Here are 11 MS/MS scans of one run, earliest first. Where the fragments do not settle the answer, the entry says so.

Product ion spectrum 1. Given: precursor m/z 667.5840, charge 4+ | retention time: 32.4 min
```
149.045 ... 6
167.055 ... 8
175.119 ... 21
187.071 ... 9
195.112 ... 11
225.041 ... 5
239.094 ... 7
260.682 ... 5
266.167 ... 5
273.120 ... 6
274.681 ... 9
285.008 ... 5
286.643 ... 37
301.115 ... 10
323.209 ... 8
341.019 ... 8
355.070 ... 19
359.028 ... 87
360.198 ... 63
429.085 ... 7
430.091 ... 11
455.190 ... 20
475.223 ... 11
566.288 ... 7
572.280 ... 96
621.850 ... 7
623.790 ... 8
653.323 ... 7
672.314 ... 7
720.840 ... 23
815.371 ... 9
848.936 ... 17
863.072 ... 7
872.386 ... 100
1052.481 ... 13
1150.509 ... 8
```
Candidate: KKPPPPPEGKGEPGANDVGGGEPDGGAR (90%)
Mods: none | Calculated monoisotopic mass: 2666.3049 Da
Marked peaks:
```
149.045 ... 6 ?
167.055 ... 8 ?
175.119 ... 21 y1
187.071 ... 9 int. EG
195.112 ... 11 int. PP
225.041 ... 5 ?
239.094 ... 7 ?
260.682 ... 5 ?
266.167 ... 5 b5-NH3++
273.120 ... 6 ?
274.681 ... 9 b5++
285.008 ... 5 ?
286.643 ... 37 y6++
301.115 ... 10 int. AND
323.209 ... 8 b6++
341.019 ... 8 ?
355.070 ... 19 ?
359.028 ... 87 ?
360.198 ... 63 y4
429.085 ... 7 ?
430.091 ... 11 ?
455.190 ... 20 int. PGAND
475.223 ... 11 y5
566.288 ... 7 b17+++
572.280 ... 96 y6
621.850 ... 7 b12++
623.790 ... 8 ?
653.323 ... 7 ?
672.314 ... 7 ?
720.840 ... 23 ?
815.371 ... 9 y9
848.936 ... 17 b17++
863.072 ... 7 ?
872.386 ... 100 y10
1052.481 ... 13 ?
1150.509 ... 8 ?
```

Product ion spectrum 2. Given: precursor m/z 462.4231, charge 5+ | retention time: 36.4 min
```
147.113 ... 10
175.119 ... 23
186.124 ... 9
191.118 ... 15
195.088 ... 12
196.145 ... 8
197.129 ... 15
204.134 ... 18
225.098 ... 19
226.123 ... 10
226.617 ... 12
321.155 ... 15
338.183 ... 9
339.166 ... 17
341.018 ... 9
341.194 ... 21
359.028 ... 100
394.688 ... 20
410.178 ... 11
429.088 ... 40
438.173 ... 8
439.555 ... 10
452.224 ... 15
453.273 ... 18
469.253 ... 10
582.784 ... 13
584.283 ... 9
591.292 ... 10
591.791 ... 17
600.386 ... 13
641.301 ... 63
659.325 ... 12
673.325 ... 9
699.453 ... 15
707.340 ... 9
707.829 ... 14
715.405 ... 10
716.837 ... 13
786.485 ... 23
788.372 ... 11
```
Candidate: QLNYKHRDGSYSAFGDQHGK (90%)
Mods: none | Calculated monoisotopic mass: 2307.0781 Da
Marked peaks:
```
147.113 ... 10 y1
175.119 ... 23 ?
186.124 ... 9 y2-H2O
191.118 ... 15 ?
195.088 ... 12 int. HG
196.145 ... 8 ?
197.129 ... 15 ?
204.134 ... 18 y2
225.098 ... 19 ?
226.123 ... 10 ?
226.617 ... 12 y4-NH3++
321.155 ... 15 y6++
338.183 ... 9 b3-H2O
339.166 ... 17 b3-NH3
341.018 ... 9 ?
341.194 ... 21 y3
359.028 ... 100 ?
394.688 ... 20 y7++
410.178 ... 11 ?
429.088 ... 40 ?
438.173 ... 8 int. GDQH
439.555 ... 10 ?
452.224 ... 15 y4-NH3
453.273 ... 18 ?
469.253 ... 10 y4
582.784 ... 13 ?
584.283 ... 9 y5
591.292 ... 10 b10-H2O++
591.791 ... 17 b10-NH3++
600.386 ... 13 ?
641.301 ... 63 y6
659.325 ... 12 ?
673.325 ... 9 b11-NH3++
699.453 ... 15 ?
707.340 ... 9 ?
707.829 ... 14 ?
715.405 ... 10 ?
716.837 ... 13 b12-NH3++
786.485 ... 23 ?
788.372 ... 11 y7
```

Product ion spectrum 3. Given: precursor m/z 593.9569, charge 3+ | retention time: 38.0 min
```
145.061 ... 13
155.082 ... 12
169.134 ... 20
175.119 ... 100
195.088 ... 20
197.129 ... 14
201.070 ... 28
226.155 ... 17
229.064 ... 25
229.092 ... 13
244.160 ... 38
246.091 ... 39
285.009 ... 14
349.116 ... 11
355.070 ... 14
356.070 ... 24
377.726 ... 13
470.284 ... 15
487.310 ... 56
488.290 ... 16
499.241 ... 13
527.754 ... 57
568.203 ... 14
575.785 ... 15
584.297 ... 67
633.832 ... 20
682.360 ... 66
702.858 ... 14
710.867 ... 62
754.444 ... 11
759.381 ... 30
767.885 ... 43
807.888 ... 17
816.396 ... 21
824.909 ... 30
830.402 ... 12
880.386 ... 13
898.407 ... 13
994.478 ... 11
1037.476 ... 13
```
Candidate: MNNGPVLGHEEDVGRR (99%)
Mods: none | Calculated monoisotopic mass: 1778.8482 Da
Marked peaks:
```
145.061 ... 13 ?
155.082 ... 12 int. GP
169.134 ... 20 int. PV-CO
175.119 ... 100 y1
195.088 ... 20 int. GH
197.129 ... 14 int. PV
201.070 ... 28 ?
226.155 ... 17 ?
229.064 ... 25 b2-NH3
229.092 ... 13 int. NN
244.160 ... 38 y4++
246.091 ... 39 b2
285.009 ... 14 ?
349.116 ... 11 ?
355.070 ... 14 ?
356.070 ... 24 ?
377.726 ... 13 ?
470.284 ... 15 y4-NH3
487.310 ... 56 y4
488.290 ... 16 ?
499.241 ... 13 y8++
527.754 ... 57 y9++
568.203 ... 14 ?
575.785 ... 15 y10-NH3++
584.297 ... 67 y10++
633.832 ... 20 y11++
682.360 ... 66 y12++
702.858 ... 14 ?
710.867 ... 62 y13++
754.444 ... 11 ?
759.381 ... 30 y14-NH3++
767.885 ... 43 y14++
807.888 ... 17 ?
816.396 ... 21 y15-NH3++
824.909 ... 30 y15++
830.402 ... 12 ?
880.386 ... 13 ?
898.407 ... 13 ?
994.478 ... 11 ?
1037.476 ... 13 y9-NH3
```

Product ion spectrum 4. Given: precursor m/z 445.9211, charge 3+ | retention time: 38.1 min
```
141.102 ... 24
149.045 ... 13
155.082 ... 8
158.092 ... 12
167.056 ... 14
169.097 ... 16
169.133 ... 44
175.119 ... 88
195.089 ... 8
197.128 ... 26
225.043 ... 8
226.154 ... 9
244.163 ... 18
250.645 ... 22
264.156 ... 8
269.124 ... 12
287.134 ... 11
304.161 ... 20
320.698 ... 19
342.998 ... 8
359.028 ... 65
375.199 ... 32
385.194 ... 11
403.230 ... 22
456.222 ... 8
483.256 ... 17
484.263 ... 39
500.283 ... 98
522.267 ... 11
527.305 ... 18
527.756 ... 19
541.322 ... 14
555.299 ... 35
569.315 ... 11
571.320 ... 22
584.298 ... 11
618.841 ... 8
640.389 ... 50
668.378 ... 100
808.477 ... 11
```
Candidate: RGGAARRPGAPGGR (60%)
Marked peaks:
```
141.102 ... 24 ?
149.045 ... 13 ?
155.082 ... 8 ?
158.092 ... 12 y1-NH3
167.056 ... 14 ?
169.097 ... 16 ?
169.133 ... 44 ?
175.119 ... 88 y1
195.089 ... 8 ?
197.128 ... 26 ?
225.043 ... 8 ?
226.154 ... 9 ?
244.163 ... 18 ?
250.645 ... 22 ?
264.156 ... 8 ?
269.124 ... 12 ?
287.134 ... 11 ?
304.161 ... 20 ?
320.698 ... 19 ?
342.998 ... 8 ?
359.028 ... 65 ?
375.199 ... 32 ?
385.194 ... 11 ?
403.230 ... 22 b8-NH3++
456.222 ... 8 ?
483.256 ... 17 ?
484.263 ... 39 ?
500.283 ... 98 ?
522.267 ... 11 ?
527.305 ... 18 ?
527.756 ... 19 ?
541.322 ... 14 ?
555.299 ... 35 ?
569.315 ... 11 b6
571.320 ... 22 ?
584.298 ... 11 ?
618.841 ... 8 ?
640.389 ... 50 ?
668.378 ... 100 parent++
808.477 ... 11 ?
```

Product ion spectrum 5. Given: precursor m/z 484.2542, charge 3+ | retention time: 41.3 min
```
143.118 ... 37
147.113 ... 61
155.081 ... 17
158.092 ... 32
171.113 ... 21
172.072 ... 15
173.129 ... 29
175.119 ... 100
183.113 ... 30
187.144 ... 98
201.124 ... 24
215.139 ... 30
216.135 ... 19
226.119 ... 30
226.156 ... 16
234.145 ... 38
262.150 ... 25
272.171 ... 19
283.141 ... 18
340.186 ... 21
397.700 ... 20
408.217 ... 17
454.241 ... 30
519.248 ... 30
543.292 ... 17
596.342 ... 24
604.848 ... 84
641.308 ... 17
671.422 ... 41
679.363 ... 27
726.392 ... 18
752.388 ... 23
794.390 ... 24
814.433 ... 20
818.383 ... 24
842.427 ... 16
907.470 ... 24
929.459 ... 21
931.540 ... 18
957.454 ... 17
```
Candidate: LDHTRAVNYFSK (90%)
Mods: none | Calculated monoisotopic mass: 1449.7365 Da
Marked peaks:
```
143.118 ... 37 ?
147.113 ... 61 y1
155.081 ... 17 ?
158.092 ... 32 ?
171.113 ... 21 ?
172.072 ... 15 ?
173.129 ... 29 ?
175.119 ... 100 ?
183.113 ... 30 ?
187.144 ... 98 ?
201.124 ... 24 a2
215.139 ... 30 ?
216.135 ... 19 y2-H2O
226.119 ... 30 ?
226.156 ... 16 ?
234.145 ... 38 y2
262.150 ... 25 ?
272.171 ... 19 ?
283.141 ... 18 ?
340.186 ... 21 ?
397.700 ... 20 ?
408.217 ... 17 y10+++
454.241 ... 30 b8++
519.248 ... 30 ?
543.292 ... 17 y9++
596.342 ... 24 ?
604.848 ... 84 ?
641.308 ... 17 ?
671.422 ... 41 ?
679.363 ... 27 ?
726.392 ... 18 ?
752.388 ... 23 ?
794.390 ... 24 ?
814.433 ... 20 ?
818.383 ... 24 ?
842.427 ... 16 ?
907.470 ... 24 b8
929.459 ... 21 ?
931.540 ... 18 ?
957.454 ... 17 ?
```

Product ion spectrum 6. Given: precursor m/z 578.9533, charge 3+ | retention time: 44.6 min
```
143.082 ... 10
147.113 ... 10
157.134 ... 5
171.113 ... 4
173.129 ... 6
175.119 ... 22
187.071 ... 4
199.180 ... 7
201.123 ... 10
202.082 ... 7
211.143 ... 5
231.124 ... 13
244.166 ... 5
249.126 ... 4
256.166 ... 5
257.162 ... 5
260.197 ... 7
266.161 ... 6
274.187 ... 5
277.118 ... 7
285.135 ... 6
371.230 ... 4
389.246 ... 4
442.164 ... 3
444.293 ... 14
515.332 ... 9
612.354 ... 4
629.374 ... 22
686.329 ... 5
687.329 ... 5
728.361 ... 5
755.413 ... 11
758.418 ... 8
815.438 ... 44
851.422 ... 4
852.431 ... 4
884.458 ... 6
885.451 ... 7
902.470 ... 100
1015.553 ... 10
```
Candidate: KHFEGSPTNSNFELK (90%)
Mods: none | Calculated monoisotopic mass: 1733.8373 Da
Marked peaks:
```
143.082 ... 10 ?
147.113 ... 10 y1
157.134 ... 5 ?
171.113 ... 4 ?
173.129 ... 6 ?
175.119 ... 22 ?
187.071 ... 4 ?
199.180 ... 7 ?
201.123 ... 10 ?
202.082 ... 7 ?
211.143 ... 5 ?
231.124 ... 13 ?
244.166 ... 5 ?
249.126 ... 4 ?
256.166 ... 5 ?
257.162 ... 5 ?
260.197 ... 7 y2
266.161 ... 6 b2
274.187 ... 5 ?
277.118 ... 7 ?
285.135 ... 6 ?
371.230 ... 4 y3-H2O
389.246 ... 4 y3
442.164 ... 3 ?
444.293 ... 14 ?
515.332 ... 9 ?
612.354 ... 4 ?
629.374 ... 22 ?
686.329 ... 5 b6
687.329 ... 5 ?
728.361 ... 5 ?
755.413 ... 11 ?
758.418 ... 8 ?
815.438 ... 44 ?
851.422 ... 4 y7
852.431 ... 4 y7 isotope
884.458 ... 6 ?
885.451 ... 7 ?
902.470 ... 100 ?
1015.553 ... 10 ?
```
Likely co-fragmented peptide: AAISGENAGLVR (2+), giving 143.082 b2 | 175.119 y1 | 256.166 b3 | 274.187 y2 | 444.293 y4 | 515.332 y5 | 629.374 y6 | 758.418 y7 | 815.438 y8 | 902.470 y9 | 1015.553 y10

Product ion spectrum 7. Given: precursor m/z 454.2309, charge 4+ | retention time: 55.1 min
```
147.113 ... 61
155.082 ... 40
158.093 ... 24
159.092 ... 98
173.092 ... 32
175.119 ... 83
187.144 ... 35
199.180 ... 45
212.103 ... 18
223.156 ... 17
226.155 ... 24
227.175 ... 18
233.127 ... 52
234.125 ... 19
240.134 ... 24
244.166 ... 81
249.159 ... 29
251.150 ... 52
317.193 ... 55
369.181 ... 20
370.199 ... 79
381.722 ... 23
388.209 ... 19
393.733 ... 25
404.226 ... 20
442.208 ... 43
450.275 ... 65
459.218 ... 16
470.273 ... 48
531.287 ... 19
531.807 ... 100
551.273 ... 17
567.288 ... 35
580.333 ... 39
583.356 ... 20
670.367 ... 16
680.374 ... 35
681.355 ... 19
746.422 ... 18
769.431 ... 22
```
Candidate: HLHYWFVESQKDPK (90%)
Mods: none | Calculated monoisotopic mass: 1812.8948 Da
Marked peaks:
```
147.113 ... 61 y1
155.082 ... 40 ?
158.093 ... 24 ?
159.092 ... 98 imm. W
173.092 ... 32 ?
175.119 ... 83 ?
187.144 ... 35 ?
199.180 ... 45 ?
212.103 ... 18 ?
223.156 ... 17 a2
226.155 ... 24 y2-H2O
227.175 ... 18 ?
233.127 ... 52 ?
234.125 ... 19 ?
240.134 ... 24 ?
244.166 ... 81 y2
249.159 ... 29 ?
251.150 ... 52 b2
317.193 ... 55 ?
369.181 ... 20 b5++
370.199 ... 79 b3-H2O
381.722 ... 23 ?
388.209 ... 19 b3
393.733 ... 25 ?
404.226 ... 20 ?
442.208 ... 43 ?
450.275 ... 65 ?
459.218 ... 16 int. SQKD
470.273 ... 48 ?
531.287 ... 19 ?
531.807 ... 100 ?
551.273 ... 17 b4
567.288 ... 35 ?
580.333 ... 39 ?
583.356 ... 20 ?
670.367 ... 16 ?
680.374 ... 35 ?
681.355 ... 19 ?
746.422 ... 18 ?
769.431 ... 22 ?
```

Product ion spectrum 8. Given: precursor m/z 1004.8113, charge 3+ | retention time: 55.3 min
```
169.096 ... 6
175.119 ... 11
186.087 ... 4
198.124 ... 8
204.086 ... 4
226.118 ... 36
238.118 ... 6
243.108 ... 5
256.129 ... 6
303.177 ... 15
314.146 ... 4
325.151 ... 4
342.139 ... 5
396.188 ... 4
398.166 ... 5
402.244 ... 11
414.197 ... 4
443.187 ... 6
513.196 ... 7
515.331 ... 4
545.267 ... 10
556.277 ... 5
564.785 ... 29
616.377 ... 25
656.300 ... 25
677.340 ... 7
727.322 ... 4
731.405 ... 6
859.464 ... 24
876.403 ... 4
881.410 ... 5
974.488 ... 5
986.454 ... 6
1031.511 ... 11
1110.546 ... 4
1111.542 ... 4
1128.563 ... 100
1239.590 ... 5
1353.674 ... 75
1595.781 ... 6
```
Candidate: ISNSATSSGAGAPASSAGGQPQPGDQDTLVQR (90%)
Mods: none | Calculated monoisotopic mass: 3011.4180 Da
Marked peaks:
```
169.096 ... 6 int. AP
175.119 ... 11 y1
186.087 ... 4 int. GQ
198.124 ... 8 int. QP-CO
204.086 ... 4 ?
226.118 ... 36 int. QP
238.118 ... 6 int. PAS-H2O
243.108 ... 5 int. GGQ
256.129 ... 6 int. PAS
303.177 ... 15 y2
314.146 ... 4 int. AGGQ
325.151 ... 4 ?
342.139 ... 5 ?
396.188 ... 4 ?
398.166 ... 5 int. QPGD
402.244 ... 11 y3
414.197 ... 4 int. PASSA
443.187 ... 6 ?
513.196 ... 7 int. PGDQD
515.331 ... 4 y4
545.267 ... 10 ?
556.277 ... 5 b6-H2O
564.785 ... 29 y10++
616.377 ... 25 y5
656.300 ... 25 ?
677.340 ... 7 y12++
727.322 ... 4 ?
731.405 ... 6 y6
859.464 ... 24 y7
876.403 ... 4 b10
881.410 ... 5 ?
974.488 ... 5 y8
986.454 ... 6 b12-H2O
1031.511 ... 11 y9
1110.546 ... 4 y10-H2O
1111.542 ... 4 y10-NH3
1128.563 ... 100 y10
1239.590 ... 5 y11-NH3
1353.674 ... 75 y12
1595.781 ... 6 y15
```

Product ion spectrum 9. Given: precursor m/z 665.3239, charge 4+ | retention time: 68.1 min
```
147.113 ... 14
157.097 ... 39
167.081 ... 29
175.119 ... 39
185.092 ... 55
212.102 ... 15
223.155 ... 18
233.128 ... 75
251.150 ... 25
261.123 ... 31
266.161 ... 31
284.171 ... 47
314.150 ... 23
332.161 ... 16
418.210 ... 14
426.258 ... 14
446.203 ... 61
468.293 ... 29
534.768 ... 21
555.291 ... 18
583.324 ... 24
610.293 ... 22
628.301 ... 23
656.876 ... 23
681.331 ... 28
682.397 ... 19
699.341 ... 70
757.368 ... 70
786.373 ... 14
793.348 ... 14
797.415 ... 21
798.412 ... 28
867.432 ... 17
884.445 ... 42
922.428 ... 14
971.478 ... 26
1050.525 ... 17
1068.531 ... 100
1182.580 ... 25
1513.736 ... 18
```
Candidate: GSKGGPGSAVSPYPSFNPSSDVDALHK (99%)
Mods: none | Calculated monoisotopic mass: 2657.2722 Da
Marked peaks:
```
147.113 ... 14 y1
157.097 ... 39 int. SP-CO
167.081 ... 29 int. SP-H2O
175.119 ... 39 ?
185.092 ... 55 int. SP
212.102 ... 15 int. NP
223.155 ... 18 int. LH-CO
233.128 ... 75 int. PY-CO
251.150 ... 25 int. LH
261.123 ... 31 int. PY
266.161 ... 31 y2-H2O
284.171 ... 47 y2
314.150 ... 23 int. PSF-H2O
332.161 ... 16 int. PSF
418.210 ... 14 ?
426.258 ... 14 ?
446.203 ... 61 int. PSFN
468.293 ... 29 y4
534.768 ... 21 y10++
555.291 ... 18 ?
583.324 ... 24 y5
610.293 ... 22 b8-H2O
628.301 ... 23 b8
656.876 ... 23 ?
681.331 ... 28 b9-H2O
682.397 ... 19 y6
699.341 ... 70 b9
757.368 ... 70 y14++
786.373 ... 14 ?
793.348 ... 14 ?
797.415 ... 21 y7
798.412 ... 28 b10
867.432 ... 17 b11-H2O
884.445 ... 42 y8
922.428 ... 14 b20-H2O++
971.478 ... 26 y9
1050.525 ... 17 y10-H2O
1068.531 ... 100 y10
1182.580 ... 25 y11
1513.736 ... 18 y14
```

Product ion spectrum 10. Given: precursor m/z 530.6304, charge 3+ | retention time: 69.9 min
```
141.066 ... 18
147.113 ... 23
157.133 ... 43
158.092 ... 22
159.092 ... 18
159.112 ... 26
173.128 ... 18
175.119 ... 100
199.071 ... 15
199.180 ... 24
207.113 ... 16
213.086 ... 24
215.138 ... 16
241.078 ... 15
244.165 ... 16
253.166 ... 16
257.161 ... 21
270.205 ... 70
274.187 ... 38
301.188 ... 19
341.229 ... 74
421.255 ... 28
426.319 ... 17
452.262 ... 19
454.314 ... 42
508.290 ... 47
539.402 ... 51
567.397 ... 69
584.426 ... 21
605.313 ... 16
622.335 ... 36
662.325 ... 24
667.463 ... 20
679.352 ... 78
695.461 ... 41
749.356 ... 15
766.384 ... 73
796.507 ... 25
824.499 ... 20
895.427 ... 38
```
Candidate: ALRLLQESGNSFVR (99%)
Mods: none | Calculated monoisotopic mass: 1588.8685 Da
Marked peaks:
```
141.066 ... 18 ?
147.113 ... 23 ?
157.133 ... 43 a2
158.092 ... 22 y1-NH3
159.092 ... 18 ?
159.112 ... 26 ?
173.128 ... 18 ?
175.119 ... 100 y1
199.071 ... 15 ?
199.180 ... 24 ?
207.113 ... 16 ?
213.086 ... 24 ?
215.138 ... 16 ?
241.078 ... 15 ?
244.165 ... 16 ?
253.166 ... 16 ?
257.161 ... 21 y2-NH3
270.205 ... 70 ?
274.187 ... 38 y2
301.188 ... 19 ?
341.229 ... 74 b3
421.255 ... 28 y3
426.319 ... 17 a4
452.262 ... 19 ?
454.314 ... 42 b4
508.290 ... 47 y4
539.402 ... 51 a5
567.397 ... 69 b5
584.426 ... 21 ?
605.313 ... 16 ?
622.335 ... 36 y5
662.325 ... 24 y6-NH3
667.463 ... 20 a6
679.352 ... 78 y6
695.461 ... 41 b6
749.356 ... 15 y7-NH3
766.384 ... 73 y7
796.507 ... 25 a7
824.499 ... 20 b7
895.427 ... 38 y8
```

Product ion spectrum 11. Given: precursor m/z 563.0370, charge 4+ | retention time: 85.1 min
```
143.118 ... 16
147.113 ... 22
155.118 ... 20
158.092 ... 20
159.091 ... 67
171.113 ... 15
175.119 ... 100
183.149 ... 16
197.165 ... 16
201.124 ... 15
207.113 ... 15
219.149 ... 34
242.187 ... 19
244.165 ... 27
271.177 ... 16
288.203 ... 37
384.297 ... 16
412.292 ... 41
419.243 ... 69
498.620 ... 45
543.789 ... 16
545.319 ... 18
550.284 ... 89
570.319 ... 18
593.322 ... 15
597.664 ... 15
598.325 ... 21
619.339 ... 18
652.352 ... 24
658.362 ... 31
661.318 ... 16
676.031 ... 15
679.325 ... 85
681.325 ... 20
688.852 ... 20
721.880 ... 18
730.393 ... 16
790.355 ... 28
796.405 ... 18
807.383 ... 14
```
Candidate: KLAVMDSQGRVWAQEMMLR (99%)
Mods: none | Calculated monoisotopic mass: 2248.1279 Da
Marked peaks:
```
143.118 ... 16 int. AV-CO
147.113 ... 22 ?
155.118 ... 20 ?
158.092 ... 20 y1-NH3
159.091 ... 67 imm. W
171.113 ... 15 int. AV
175.119 ... 100 y1
183.149 ... 16 ?
197.165 ... 16 ?
201.124 ... 15 ?
207.113 ... 15 ?
219.149 ... 34 ?
242.187 ... 19 b2
244.165 ... 27 ?
271.177 ... 16 y2-NH3
288.203 ... 37 y2
384.297 ... 16 a4
412.292 ... 41 b4
419.243 ... 69 y3
498.620 ... 45 ?
543.789 ... 16 b10++
545.319 ... 18 ?
550.284 ... 89 y4
570.319 ... 18 ?
593.322 ... 15 b11++
597.664 ... 15 ?
598.325 ... 21 ?
619.339 ... 18 ?
652.352 ... 24 ?
658.362 ... 31 b6
661.318 ... 16 y5-H2O
676.031 ... 15 ?
679.325 ... 85 y5
681.325 ... 20 ?
688.852 ... 20 y11++
721.880 ... 18 b13++
730.393 ... 16 ?
790.355 ... 28 y6-NH3
796.405 ... 18 y13++
807.383 ... 14 y6
```

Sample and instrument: The origin of the sample is Equus caballus. Digestion enzyme: trypsin. The data were collected using HCD fragmentation.